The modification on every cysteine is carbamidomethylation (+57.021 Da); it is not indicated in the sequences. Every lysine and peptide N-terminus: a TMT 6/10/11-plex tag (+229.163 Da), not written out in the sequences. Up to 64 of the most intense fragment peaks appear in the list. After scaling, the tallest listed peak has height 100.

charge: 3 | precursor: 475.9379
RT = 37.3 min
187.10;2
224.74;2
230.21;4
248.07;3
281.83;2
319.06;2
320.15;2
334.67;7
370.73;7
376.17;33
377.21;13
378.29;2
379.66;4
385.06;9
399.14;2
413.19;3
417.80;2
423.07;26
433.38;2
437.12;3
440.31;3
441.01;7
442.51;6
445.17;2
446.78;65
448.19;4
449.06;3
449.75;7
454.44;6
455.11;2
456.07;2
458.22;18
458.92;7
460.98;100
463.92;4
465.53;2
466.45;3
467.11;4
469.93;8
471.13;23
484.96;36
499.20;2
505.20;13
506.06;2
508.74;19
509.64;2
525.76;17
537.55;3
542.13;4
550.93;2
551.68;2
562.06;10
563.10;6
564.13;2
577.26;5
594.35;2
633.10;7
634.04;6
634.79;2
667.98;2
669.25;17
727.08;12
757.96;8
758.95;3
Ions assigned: 376.17 is y1 +K, 505.20 is y2 +E, 542.13 is b3 +QAI, 460.98 is b6++ +SEY, 525.76 is b7++ or y7-H2O++, 506.06 is y2 isotope
Assignment: QAISEYEK (prob. 0.90)
Share of listed intensity explained: 29%
Cleavages seen: 3 of 7
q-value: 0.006
Source protein: Microtubule-associated protein 9 (Map9, Q3TRR0)
Protein positions: 597-604
Organism: Mus musculus
Residues the ladder does not order: Q1-I3, S4-Y6

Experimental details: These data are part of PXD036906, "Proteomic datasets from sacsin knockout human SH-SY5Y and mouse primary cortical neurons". This one is from Mus musculus. Enzyme used for proteolysis: trypsin. How were the ions fragmented? By CID. Expect fragment mass errors of up to 0.5 m/z.